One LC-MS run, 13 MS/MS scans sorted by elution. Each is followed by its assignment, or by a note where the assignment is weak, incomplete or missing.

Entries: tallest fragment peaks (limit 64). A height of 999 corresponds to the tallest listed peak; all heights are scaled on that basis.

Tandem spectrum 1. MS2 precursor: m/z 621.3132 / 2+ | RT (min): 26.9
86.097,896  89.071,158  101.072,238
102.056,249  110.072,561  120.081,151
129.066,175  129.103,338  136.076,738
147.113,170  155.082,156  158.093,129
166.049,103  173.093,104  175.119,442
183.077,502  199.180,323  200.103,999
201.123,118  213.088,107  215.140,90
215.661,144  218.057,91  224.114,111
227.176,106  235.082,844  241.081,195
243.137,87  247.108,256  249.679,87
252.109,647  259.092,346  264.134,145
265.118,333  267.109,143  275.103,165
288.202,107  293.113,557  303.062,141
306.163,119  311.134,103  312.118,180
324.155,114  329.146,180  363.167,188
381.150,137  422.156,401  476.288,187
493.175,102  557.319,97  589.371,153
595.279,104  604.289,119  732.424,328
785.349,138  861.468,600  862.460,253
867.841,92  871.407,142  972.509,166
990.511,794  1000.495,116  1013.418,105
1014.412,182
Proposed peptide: NHEEE(me)ISTLR - 0.90
PTMs: methylation on E5 | Protein match: Keratin, type I cytoskeletal 19 (KRT19, P08727) | Residues: 217-226 | Precursor neutral mass: 1240.612 Da | Order not fixed by the main ion series: N1-H2, S7-T8
Fragment assignments: 86.10: L/I immonium; 102.06: E immonium; 110.07: H immonium; 158.09: y_1-NH3; 175.12: y_1; 224.11: a_2; 235.08: b_2-NH3; 252.11: b_2; 288.20: y_2; 381.15: b_3; 476.29: y_4; 589.37: y_5; 732.42: y_6; 861.47: y_7; 972.51: y_8-H2O; 990.51: y_8

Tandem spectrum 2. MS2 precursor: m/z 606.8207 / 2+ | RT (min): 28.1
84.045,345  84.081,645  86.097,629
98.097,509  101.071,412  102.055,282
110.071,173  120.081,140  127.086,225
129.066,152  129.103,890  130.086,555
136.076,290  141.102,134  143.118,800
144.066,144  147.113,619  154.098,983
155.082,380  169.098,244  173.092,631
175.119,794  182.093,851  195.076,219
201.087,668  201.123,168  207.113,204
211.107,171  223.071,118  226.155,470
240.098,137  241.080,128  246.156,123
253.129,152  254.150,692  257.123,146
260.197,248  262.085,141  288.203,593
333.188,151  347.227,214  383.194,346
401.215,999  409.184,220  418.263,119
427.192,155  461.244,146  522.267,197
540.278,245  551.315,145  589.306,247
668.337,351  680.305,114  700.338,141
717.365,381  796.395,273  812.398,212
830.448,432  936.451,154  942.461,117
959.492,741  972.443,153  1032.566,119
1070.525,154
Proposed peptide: (+26)-VQELQQQSAR - 0.90
PTMs: an acetaldehyde adduct on the N-terminus | Protein match: Myosin-14 (MYH14, Q7Z406) | Residues: 881-890 | Precursor neutral mass: 1211.627 Da | Order not fixed by the main ion series: V1-Q2
Fragment assignments: 84.05: E-H2O immonium; 86.10: L/I immonium; 98.10: a_1; 101.07: Q immonium; 102.06: E immonium; 175.12: y_1; 226.16: a_2; 246.16: y_2; 254.15: b_2; 333.19: y_3; 383.19: b_3; 461.24: y_4; 589.31: y_5; 700.34: y_6-NH3; 717.37: y_6; 830.45: y_7; 942.46: y_8-NH3; 959.49: y_8; 1070.53: y_9-NH3

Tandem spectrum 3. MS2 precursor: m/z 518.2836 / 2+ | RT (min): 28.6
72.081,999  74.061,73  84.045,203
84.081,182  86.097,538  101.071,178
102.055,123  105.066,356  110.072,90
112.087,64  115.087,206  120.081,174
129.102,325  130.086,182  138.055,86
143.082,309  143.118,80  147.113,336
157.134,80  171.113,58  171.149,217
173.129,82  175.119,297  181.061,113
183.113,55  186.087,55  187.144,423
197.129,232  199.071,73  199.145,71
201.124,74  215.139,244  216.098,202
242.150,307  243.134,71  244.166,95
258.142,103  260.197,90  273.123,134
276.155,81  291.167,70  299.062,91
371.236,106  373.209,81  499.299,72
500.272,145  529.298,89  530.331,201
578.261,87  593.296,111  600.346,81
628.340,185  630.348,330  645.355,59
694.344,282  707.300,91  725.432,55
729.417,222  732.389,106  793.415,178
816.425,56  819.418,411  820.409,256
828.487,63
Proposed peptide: AAVVTGM(ox)ELK selected as M+1 - 0.99
PTMs: oxidation on M7 | Protein match: Potassium-transporting ATPase alpha chain 2 (ATP12A, P54707) | Residues: 677-686 | Precursor neutral mass: 1034.553 Da (M+1 peak) | Order not fixed by the main ion series: G6-E8
Fragment assignments: 72.08: V immonium; 74.06: T immonium; 84.05: E-H2O immonium; 84.08: K-NH3 immonium; 86.10: L/I immonium; 102.06: E immonium; 115.09: a_2; 129.10: y_1-H2O; 130.09: y_1-NH3; 143.08: b_2; 147.11: y_1; 242.15: b_3; 260.20: y_2; 529.30: y_5-CH4SO; 593.30: y_5; 630.35: y_6-CH4SO; 694.34: y_6; 729.42: y_7-CH4SO; 793.42: y_7; 828.49: y_8-CH4SO

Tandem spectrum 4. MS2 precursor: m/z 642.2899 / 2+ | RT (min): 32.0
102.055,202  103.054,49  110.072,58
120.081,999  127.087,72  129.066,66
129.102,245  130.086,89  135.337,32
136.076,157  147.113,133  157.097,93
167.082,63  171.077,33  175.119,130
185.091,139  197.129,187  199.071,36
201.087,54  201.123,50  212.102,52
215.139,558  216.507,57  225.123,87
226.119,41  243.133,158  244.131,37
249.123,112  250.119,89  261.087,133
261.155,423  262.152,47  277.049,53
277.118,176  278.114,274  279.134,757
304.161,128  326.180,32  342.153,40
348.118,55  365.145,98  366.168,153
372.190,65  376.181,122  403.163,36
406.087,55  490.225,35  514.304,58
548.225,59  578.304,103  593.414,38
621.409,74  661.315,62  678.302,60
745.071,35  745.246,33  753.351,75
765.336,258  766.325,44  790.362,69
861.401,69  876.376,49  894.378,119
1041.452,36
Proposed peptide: ELFESSTNN(deam)NK - 0.95
PTMs: deamidation on N9 | Protein match: Unconventional myosin-VI (MYO6, Q9UM54) | Residues: 619-629 | Precursor neutral mass: 1282.565 Da | Order not fixed by the main ion series: E1-L2, S6-T7
Fragment assignments: 102.06: a_1; 120.08: F immonium; 129.10: y_1-H2O; 130.09: y_1-NH3; 147.11: y_1; 215.14: a_2; 225.12: b_2-H2O; 243.13: b_2; 244.13: y_2-NH3; 249.12: int(FE-CO); 261.16: y_2; 277.12: int(FE); 372.19: b_3-H2O; 376.18: y_3; 490.23: y_4; 678.30: y_6; 765.34: y_7; 876.38: y_8-H2O; 894.38: y_8; 1041.45: y_9

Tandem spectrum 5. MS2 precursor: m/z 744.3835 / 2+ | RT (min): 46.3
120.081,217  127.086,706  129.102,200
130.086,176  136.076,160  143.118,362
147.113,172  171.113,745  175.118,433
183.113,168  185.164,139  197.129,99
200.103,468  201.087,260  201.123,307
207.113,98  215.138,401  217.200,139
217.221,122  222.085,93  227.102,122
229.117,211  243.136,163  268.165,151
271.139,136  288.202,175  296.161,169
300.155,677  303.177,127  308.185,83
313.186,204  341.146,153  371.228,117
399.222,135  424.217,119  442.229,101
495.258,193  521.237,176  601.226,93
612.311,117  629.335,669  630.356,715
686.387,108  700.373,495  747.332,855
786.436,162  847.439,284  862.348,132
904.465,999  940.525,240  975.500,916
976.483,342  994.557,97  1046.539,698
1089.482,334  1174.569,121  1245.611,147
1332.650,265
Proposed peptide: ELAQAAGFAPQTGAR - 0.99
PTMs: none | Protein match: Dynein axonemal assembly factor 3 (DNAAF3, Q8N9W5) | Residues: 432-446 | Precursor neutral mass: 1486.752 Da | Order not fixed by the main ion series: E1-L2, A3-Q4, P10-T12, G13-A14
Fragment assignments: 120.08: F immonium; 175.12: y_1; 200.10: int(AAG); 215.14: a_2; 243.14: b_2; 271.14: int(AQA); 296.16: b_3-H2O; 303.18: y_3; 313.19: int(LAQ); 424.22: y_8 2+; 442.23: b_4; 495.26: b_5-H2O; 612.31: y_6-NH3; 629.34: y_6; 700.37: y_7; 847.44: y_8; 904.47: y_9; 975.50: y_10; 1046.54: y_11

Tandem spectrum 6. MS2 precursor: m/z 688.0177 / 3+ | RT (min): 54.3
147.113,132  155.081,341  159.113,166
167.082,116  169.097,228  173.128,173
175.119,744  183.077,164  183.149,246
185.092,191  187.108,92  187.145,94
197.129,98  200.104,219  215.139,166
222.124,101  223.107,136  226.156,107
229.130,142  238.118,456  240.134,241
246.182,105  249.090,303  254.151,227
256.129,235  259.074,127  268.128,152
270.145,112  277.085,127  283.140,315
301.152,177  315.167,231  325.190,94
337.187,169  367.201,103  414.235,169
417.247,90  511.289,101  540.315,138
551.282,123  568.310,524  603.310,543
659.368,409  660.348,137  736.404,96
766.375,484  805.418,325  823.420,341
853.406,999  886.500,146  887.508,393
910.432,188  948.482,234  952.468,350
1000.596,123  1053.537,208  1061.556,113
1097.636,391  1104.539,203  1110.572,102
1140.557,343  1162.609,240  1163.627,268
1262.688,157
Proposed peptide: (cam)-KEPGVPASVSTVSYGELER - 0.50; or K(cam)EPGVPASVSTVSYGELER - 0.15; or KE(cam)PGVPASVSTVSYGELER - 0.05; or another sequence or form - 0.30
Same sequence; the site is what is uncertain.
Precursor neutral mass: 2061.031 Da
Fragment assignments, assuming the first: 175.12: y_1; 238.12: int(PAS-H2O); 254.15: int(PGV); 256.13: int(PAS); 315.17: b_2; 325.19: int(GVPA); 417.25: y_3; 540.32: a_5; 551.28: b_5-NH3; 568.31: b_5; 603.31: y_5; 736.40: b_7; 766.38: y_6; 805.42: b_8-H2O; 853.41: y_7; 952.47: y_8; 1110.57: b_11; 1140.56: y_10

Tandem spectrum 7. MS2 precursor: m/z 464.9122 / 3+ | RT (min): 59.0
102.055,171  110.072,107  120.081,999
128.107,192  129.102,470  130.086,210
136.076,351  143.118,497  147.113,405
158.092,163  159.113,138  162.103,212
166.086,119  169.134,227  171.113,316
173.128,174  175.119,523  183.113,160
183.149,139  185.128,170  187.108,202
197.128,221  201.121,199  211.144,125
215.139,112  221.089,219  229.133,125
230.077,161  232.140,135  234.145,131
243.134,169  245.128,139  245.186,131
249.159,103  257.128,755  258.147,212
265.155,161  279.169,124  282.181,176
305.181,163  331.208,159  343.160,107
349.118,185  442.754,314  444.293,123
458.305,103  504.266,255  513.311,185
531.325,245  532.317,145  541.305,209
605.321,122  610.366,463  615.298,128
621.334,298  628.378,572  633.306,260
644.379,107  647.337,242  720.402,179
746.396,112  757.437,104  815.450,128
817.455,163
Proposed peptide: NSM(ox)IALVDNLASK selected as M+1 - 0.99
PTMs: oxidation on M3 | Protein match: Unconventional myosin-Id (MYO1D, O94832) | Residues: 570-582 | Precursor neutral mass: 1391.715 Da (M+1 peak) | Order not fixed by the main ion series: N1-M3, I4-L6, N9-L10
Fragment assignments: 129.10: y_1-H2O; 130.09: y_1-NH3; 147.11: y_1; 201.12: y_4-NH3 2+; 234.15: y_2; 258.15: y_5-NH3 2+; 305.18: y_3; 349.12: b_3; 513.31: y_10-H2O 2+; 532.32: y_5; 647.34: y_6; 746.40: y_7

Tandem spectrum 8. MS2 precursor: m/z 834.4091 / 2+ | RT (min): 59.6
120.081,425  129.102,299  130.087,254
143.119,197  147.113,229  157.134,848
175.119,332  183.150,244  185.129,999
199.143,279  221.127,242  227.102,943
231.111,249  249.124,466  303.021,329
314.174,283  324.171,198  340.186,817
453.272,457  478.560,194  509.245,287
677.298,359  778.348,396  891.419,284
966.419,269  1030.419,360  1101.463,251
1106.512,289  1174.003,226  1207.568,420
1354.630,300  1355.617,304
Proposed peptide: IAEFTTNLTE(me)EEEK - 0.20; or IAEFTTNLTEE(me)EEK - 0.20; or IAEFTTNLTEEE(me)EK - 0.20; or IAEFTTNLTEEEE(me)K - 0.20
Same sequence; the site is what is uncertain.
Protein match: Myosin-9 (MYH9, P35579) | Residues: 1001-1014 | Precursor neutral mass: 1666.804 Da
Fragment assignments, assuming the first: 120.08: F immonium; 129.10: y_1-H2O; 130.09: y_1-NH3; 147.11: y_1; 157.13: a_2; 185.13: b_2; 221.13: int(FT-CO); 231.11: int(FT-H2O); 249.12: int(FT); 314.17: b_3; 677.30: y_5; 778.35: y_6; 891.42: y_7; 1106.51: y_9; 1207.57: y_10; 1354.63: y_11

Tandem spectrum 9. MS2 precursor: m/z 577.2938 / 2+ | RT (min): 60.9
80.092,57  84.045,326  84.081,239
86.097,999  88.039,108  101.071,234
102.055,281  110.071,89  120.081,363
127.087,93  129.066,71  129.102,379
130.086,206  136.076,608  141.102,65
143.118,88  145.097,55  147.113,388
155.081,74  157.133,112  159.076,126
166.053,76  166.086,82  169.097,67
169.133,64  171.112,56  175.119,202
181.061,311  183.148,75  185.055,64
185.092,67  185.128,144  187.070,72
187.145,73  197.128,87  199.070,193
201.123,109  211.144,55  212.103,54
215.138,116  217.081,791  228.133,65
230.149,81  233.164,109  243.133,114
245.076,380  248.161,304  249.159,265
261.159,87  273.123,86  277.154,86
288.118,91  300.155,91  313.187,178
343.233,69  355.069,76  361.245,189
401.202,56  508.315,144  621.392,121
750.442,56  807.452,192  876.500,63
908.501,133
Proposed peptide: DETGELFLTK selected as M+1 - 0.99
PTMs: none | Protein match: EF-hand calcium-binding domain-containing protein 7 (EFCAB7, A8K855) | Residues: 393-402 | Precursor neutral mass: 1152.573 Da (M+1 peak) | Order not fixed by the main ion series: D1-E2
Fragment assignments: 84.05: E-H2O immonium; 84.08: K-NH3 immonium; 86.10: L/I immonium; 88.04: a_1; 102.06: E immonium; 120.08: F immonium; 129.10: y_1-H2O; 130.09: y_1-NH3; 147.11: y_1; 159.08: int(TG); 187.07: int(GE); 187.15: int(LT-CO); 197.13: int(LT-H2O); 215.14: int(LT); 217.08: a_2; 230.15: y_2-H2O; 233.16: int(LF-CO); 243.13: int(EL); 245.08: b_2; 248.16: y_2; 261.16: int(LF); 288.12: int(ETG); 300.16: int(GEL); 343.23: y_3-H2O; 361.25: y_3; 401.20: int(TGEL); 508.32: y_4; 621.39: y_5; 750.44: y_6; 807.45: y_7; 908.50: y_8

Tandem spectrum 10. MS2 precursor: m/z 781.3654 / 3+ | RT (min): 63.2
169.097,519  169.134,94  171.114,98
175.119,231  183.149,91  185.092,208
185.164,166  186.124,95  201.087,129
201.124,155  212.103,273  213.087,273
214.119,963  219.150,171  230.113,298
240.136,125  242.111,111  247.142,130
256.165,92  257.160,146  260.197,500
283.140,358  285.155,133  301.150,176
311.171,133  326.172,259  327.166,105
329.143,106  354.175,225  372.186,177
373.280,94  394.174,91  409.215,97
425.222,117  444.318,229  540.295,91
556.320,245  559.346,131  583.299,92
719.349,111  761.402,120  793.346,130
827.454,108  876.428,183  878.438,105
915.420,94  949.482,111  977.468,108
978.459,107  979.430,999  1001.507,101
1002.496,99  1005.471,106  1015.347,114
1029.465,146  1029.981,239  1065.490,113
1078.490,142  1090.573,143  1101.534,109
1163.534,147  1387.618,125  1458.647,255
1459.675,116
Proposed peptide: AAAASAAEAGIATTGTEDSDDALLK and a sodium ion in place of a proton (+21.982 Da), position not fixed by the fragments - 0.90
Precursor neutral mass: 2341.074 Da
Fragment assignments: 186.12: a_3; 212.10: int(AAS-H2O); 214.12: b_3; 230.11: int(AAS); 257.16: a_4; 260.20: y_2; 285.16: b_4; 301.15: int(AAAS); 354.18: b_5-H2O; 372.19: b_5; 373.28: y_3; 444.32: y_4; 559.35: y_5; 761.40: y_7; 793.35: b_10; 876.43: y_8; 977.47: b_12; 1005.47: y_9; 1029.47: y_21 2+; 1163.53: y_11

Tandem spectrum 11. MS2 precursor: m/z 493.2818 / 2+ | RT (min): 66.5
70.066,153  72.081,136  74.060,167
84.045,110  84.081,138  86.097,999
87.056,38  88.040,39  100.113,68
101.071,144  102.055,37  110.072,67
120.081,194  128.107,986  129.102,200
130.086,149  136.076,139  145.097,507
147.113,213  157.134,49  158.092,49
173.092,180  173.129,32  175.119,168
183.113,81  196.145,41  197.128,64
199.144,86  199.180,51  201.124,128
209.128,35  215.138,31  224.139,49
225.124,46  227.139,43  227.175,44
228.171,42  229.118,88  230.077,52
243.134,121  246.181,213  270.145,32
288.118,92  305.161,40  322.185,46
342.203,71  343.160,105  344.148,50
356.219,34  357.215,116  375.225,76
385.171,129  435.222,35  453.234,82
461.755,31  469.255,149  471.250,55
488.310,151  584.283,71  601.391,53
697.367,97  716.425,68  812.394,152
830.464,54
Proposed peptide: (ac)-INDIIEVK - 0.90
PTMs: acetylation on the N-terminus | Protein match: Unconventional myosin-Id (MYO1D, O94832) | Residues: 359-366 | Precursor neutral mass: 984.549 Da | Order not fixed by the main ion series: none
Fragment assignments: 72.08: V immonium; 84.05: E-H2O immonium; 84.08: K-NH3 immonium; 86.10: L/I immonium; 87.06: N immonium; 88.04: D immonium; 102.06: E immonium; 128.11: a_1; 129.10: y_1-H2O; 130.09: y_1-NH3; 147.11: y_1; 199.18: int(II-CO); 201.12: int(DI-CO); 215.14: int(IE-CO); 225.12: int(IE-H2O); 227.18: int(II); 228.17: y_2-H2O; 229.12: int(DI); 230.08: int(ND); 243.13: int(IE); 246.18: y_2; 270.15: b_2; 342.20: int(DII); 343.16: int(NDI); 356.22: int(IIE); 357.22: y_3-H2O; 375.23: y_3; 385.17: b_3; 488.31: y_4; 601.39: y_5; 716.43: y_6; 830.46: y_7

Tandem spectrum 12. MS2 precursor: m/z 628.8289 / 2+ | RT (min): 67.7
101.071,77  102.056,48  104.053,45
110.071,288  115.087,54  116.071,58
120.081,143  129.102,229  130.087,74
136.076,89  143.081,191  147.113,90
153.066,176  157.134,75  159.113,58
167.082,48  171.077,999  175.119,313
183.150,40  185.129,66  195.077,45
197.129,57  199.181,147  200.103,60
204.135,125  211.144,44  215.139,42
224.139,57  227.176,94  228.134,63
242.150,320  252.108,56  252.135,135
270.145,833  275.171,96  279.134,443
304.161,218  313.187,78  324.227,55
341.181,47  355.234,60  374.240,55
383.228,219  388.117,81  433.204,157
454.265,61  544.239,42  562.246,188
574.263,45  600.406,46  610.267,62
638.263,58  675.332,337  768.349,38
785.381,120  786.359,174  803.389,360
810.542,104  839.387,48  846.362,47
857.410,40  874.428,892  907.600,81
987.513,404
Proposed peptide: (ac)-AGVLAQLEEER - 0.85; or another sequence or form - 0.15
PTMs: acetylation on the N-terminus | Protein match: Myosin-14 (MYH14, Q7Z406) | Residues: 789-799 | Precursor neutral mass: 1255.643 Da | Order not fixed by the main ion series: A1-G2
Fragment assignments: 101.07: Q immonium; 102.06: E immonium; 143.08: a_2; 153.07: b_2-H2O; 157.13: int(LA-CO); 171.08: b_2; 175.12: y_1; 185.13: int(LA); 200.10: int(AQ); 242.15: a_3; 252.14: b_3-H2O; 270.15: b_3; 304.16: y_2; 313.19: int(LAQ); 355.23: a_4; 383.23: b_4; 433.20: y_3; 454.27: b_5; 544.24: y_4-H2O; 562.25: y_4; 675.33: y_5; 785.38: y_6-H2O; 786.36: y_6-NH3; 803.39: y_6; 874.43: y_7; 987.51: y_8

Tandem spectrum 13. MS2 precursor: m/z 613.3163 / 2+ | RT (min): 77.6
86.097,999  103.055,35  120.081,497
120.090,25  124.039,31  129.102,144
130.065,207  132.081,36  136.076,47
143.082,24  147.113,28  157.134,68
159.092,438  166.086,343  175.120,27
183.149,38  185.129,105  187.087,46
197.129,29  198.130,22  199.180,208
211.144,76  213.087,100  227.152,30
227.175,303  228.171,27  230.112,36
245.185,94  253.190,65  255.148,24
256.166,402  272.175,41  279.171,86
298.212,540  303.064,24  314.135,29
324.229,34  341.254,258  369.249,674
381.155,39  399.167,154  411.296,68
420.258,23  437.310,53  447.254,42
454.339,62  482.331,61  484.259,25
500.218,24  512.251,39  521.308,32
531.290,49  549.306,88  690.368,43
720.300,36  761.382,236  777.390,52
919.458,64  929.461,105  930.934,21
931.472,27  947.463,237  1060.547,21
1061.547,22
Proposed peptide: KVGYTPDWIF - 0.99
PTMs: none | Precursor neutral mass: 1224.618 Da | Order not fixed by the main ion series: K1-V2, G3-T5, P6-D7
Fragment assignments: 86.10: L/I immonium; 120.08: F immonium; 136.08: Y immonium; 159.09: W immonium; 166.09: y_1; 211.14: b_2-NH3; 213.09: int(PD); 228.17: b_2; 279.17: y_2; 314.14: int(TPD); 399.17: int(PDW); 500.22: int(TPDW); 512.25: int(PDWI); 521.31: a_5; 531.29: b_5-H2O; 549.31: b_5; 761.38: b_7; 929.46: b_8-H2O; 947.46: b_8; 1060.55: b_9; 1061.55: b_9 isotope

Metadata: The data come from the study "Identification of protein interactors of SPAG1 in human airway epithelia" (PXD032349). Species: Homo sapiens. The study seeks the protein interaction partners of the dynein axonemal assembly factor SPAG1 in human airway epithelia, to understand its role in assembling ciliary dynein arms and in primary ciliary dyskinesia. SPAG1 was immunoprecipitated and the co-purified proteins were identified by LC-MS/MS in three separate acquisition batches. Enzyme: trypsin. The peptide ions were fragmented by HCD; the mass spectrometer was Q Exactive HF.